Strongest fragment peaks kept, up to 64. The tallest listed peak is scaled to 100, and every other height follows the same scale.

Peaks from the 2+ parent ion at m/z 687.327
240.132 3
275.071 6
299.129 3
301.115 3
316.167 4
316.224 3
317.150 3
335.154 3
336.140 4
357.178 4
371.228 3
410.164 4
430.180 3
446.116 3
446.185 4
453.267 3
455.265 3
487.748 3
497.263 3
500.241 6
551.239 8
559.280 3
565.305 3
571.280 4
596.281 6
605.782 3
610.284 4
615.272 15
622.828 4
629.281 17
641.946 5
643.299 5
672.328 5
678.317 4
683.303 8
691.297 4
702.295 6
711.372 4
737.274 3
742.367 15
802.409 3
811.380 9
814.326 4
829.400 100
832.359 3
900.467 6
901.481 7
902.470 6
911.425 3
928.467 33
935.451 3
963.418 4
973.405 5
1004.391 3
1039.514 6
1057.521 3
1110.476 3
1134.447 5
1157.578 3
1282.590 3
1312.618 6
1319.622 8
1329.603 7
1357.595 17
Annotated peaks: y_4 at 500.241, y_5 +E at 629.281, y_6 +L at 742.367, y_7 +S at 829.400, y_8 +V at 928.467, y_10 +TQ at 1157.578, b_4 at 446.185, y_7-H2O at 811.380, precursor-H2O++ at 678.317
Call: ESTQVSLEDTHK [near certain]
Mods: none | Elemental formula: C56H92N16O24 | Matched intensity: 43% | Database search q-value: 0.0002 | Protein: Coiled-coil domain-containing protein 42 (Ccdc42, Q5SV66) | Species: Mus musculus | Measured neutral mass: 1372.639 Da

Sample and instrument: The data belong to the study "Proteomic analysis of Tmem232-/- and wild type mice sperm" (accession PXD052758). Sample from Mus musculus. Proteins were proteolysed with trypsin. The mass spectrometer used for acquisition was timsTOF Pro. Peaks come from MaxQuant's processed lists, in which most multiply charged fragments are given as 1+.